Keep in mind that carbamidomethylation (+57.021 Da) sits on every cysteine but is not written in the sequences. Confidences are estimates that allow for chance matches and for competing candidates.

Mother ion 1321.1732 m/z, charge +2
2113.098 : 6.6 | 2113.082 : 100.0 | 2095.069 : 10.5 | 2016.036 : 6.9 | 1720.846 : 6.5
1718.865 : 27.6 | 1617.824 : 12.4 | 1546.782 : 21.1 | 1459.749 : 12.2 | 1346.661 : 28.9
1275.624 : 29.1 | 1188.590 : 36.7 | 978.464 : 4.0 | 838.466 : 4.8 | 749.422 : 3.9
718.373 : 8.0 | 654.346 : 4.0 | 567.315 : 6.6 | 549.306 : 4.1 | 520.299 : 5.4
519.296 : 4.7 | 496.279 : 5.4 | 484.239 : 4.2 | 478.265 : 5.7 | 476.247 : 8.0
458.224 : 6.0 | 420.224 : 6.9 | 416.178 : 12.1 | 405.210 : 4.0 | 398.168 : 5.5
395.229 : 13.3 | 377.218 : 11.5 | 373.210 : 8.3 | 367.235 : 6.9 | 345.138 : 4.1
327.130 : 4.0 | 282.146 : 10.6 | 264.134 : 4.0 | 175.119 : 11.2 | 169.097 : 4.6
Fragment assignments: 175.119 [y1 +R], 405.210 [y3 +TE], 476.247 [y4 +A], 718.373 [y6 +EI], 978.464 [y8 +ME], 1188.590 [y10 +PI], 1275.624 [y11 +S], 1346.661 [y12 +A], 1459.749 [y13 +L], 1546.782 [y14 +S], 1617.824 [y15 +A], 1718.865 [y16 +T], 2016.036 [y19 +PSI], 2113.082 [y20 +P], 458.224 [b5], 2095.069 [y20-H2O], 169.097 [int. AP], 264.134 [int. PPS-H2O], 282.146 [int. PPS], 373.210 [int. SITA], 395.229 [int. PPSI], 496.279 [int. PPSIT], 567.315 [int. PPSITA]
Suggested sequence: AAISDAPPSITASLASPIMEEIATER 99%
Modified residues: none | Molecular formula: C113H189N29O41S | Bonds covered: 15 of 25 | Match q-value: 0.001 | Observed mass: 2640.332 Da | Stretches of unproven order: A1-D5, P8-I10, P17-I18, M19-E20, E21-I22, T24-E25

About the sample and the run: Species listed for the study: Spodoptera frugiperda and Trichoplusia ni. Sample conditions: strain: Sf21; material: cells; extract: tryptic peptides, high pH reversed-phase prefractionated; method: MaxQuant Andromeda peak list, HCD FTMS. Peptides were generated by digestion with trypsin. These are deconvoluted peaks, so an ion of higher charge, the precursor included, can appear at its 1+ m/z.